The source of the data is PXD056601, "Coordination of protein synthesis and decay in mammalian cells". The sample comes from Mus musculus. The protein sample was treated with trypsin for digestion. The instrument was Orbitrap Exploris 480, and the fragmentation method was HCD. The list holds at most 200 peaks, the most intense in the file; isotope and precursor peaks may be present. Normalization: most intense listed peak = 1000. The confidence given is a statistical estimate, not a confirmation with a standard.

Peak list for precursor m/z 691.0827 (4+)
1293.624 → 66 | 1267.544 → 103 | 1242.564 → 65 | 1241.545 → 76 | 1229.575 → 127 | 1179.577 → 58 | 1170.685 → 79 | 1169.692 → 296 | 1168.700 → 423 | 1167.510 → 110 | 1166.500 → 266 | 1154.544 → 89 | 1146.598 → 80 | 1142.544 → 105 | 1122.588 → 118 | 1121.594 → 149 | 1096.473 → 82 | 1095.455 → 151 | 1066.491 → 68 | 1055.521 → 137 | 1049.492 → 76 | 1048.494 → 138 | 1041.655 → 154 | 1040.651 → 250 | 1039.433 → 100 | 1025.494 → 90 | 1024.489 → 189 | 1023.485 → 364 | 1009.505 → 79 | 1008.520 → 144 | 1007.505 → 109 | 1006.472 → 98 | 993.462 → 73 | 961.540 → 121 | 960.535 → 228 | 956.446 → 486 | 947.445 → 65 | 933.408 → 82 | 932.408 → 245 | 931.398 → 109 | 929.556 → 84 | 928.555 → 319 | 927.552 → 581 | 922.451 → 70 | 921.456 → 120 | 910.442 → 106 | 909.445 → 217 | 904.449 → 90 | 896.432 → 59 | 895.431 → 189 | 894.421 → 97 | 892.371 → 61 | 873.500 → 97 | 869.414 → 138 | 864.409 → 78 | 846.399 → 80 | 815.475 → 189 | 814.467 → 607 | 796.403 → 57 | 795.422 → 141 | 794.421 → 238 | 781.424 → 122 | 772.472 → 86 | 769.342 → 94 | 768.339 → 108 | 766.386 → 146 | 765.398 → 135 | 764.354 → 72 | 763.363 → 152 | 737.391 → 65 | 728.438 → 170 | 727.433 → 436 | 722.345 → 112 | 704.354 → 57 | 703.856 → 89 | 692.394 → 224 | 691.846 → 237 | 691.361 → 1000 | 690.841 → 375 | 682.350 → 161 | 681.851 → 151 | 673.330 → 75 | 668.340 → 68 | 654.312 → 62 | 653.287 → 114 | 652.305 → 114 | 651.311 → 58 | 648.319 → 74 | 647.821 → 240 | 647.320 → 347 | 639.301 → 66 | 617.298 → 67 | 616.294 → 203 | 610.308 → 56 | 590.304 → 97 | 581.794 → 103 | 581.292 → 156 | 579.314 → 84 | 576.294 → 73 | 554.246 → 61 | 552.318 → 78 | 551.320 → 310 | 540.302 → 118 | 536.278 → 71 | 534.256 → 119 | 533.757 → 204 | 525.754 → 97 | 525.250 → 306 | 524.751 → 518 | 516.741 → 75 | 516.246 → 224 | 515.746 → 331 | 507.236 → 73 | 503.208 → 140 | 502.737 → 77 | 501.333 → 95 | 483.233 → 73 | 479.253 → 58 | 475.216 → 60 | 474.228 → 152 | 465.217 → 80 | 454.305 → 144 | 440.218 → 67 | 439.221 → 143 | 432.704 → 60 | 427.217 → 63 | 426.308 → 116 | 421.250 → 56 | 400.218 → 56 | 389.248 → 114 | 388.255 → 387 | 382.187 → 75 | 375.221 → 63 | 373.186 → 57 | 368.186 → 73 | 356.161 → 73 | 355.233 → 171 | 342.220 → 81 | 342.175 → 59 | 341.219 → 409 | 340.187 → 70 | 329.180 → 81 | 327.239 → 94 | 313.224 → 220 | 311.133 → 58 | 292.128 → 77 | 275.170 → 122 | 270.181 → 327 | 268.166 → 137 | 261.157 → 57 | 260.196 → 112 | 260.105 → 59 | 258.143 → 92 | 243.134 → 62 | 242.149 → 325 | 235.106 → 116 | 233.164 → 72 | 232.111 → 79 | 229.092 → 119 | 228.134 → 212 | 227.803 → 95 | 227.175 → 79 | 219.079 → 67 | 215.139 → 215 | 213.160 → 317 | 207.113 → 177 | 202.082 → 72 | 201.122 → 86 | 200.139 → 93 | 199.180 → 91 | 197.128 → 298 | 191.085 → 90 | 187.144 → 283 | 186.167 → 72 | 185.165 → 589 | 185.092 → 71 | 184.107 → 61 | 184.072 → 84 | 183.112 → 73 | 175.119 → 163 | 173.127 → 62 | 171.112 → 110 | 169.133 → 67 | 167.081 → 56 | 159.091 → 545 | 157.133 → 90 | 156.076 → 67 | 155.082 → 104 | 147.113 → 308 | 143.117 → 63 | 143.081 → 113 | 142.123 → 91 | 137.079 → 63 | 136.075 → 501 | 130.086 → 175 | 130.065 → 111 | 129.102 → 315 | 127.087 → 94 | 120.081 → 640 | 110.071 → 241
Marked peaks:
* 120.081 = imm(F)
* 159.091 = imm(W)
* 524.751 = b9-H2O 2+
* 136.075 = imm(Y)
* 341.219 = int INL
* 388.255 = y4
* 1023.485 = y9
* 647.320 = b11 2+
* 242.149 = int GAL
* 129.102 = y1-H2O
* 551.320 = y5
* 147.113 = y1
* 525.250 = b9-H2O 2+ isotope
* 110.071 = imm(H)
* 647.821 = b11 2+ isotope
* 794.421 = y7
* 313.224 = y3-H2O
* 909.445 = y8
* 533.757 = b9 2+
* 616.294 = b5
* 1024.489 = y9 isotope
* 130.086 = y1-NH3
* 581.292 = b10-H2O 2+
* 763.363 = b6
* 474.228 = b8-H2O 2+
* 795.422 = y7 isotope
* 503.208 = b4
* 1048.494 = b9-H2O
* 534.256 = b9 2+ isotope
* 229.092 = b2
* 260.196 = y2
* 910.442 = y8 isotope
* 581.794 = b10-H2O 2+ isotope
* 1006.472 = y9-NH3
* 525.754 = b9-H2O 2+ 2nd isotope
* 590.304 = b10 2+
* 1025.494 = y9 2nd isotope
* 1154.544 = y10
* 703.856 = b12 2+
* 329.180 = int TIN
* 342.220 = int INL isotope
* 846.399 = b7-H2O
* 864.409 = b7
* 292.128 = int YGA
* 1049.492 = b9-H2O isotope
* 1241.545 = y11
* 382.187 = b6 2+
* 648.319 = b11 2+ 2nd isotope
* 483.233 = b8 2+
* 1066.491 = b9
* 617.298 = b5 isotope
* 1293.624 = b11
* 1242.564 = b22-H2O 2+
* 737.391 = y6
* 947.445 = b8-H2O
* 137.079 = imm(Y) isotope
* 475.216 = a4
* 432.704 = b7 2+
* 342.175 = int NLN
* 1179.577 = b10
* 704.354 = b12 2+ isotope
Possible identities:
1. NNHHLFTTTINLNSMNDGWYGALK	high, 99%
Calculated monoisotopic mass: 2760.3078 Da; Error: -2.2 ppm; Explained intensity: 35%; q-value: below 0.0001; Protein's organism: Mus musculus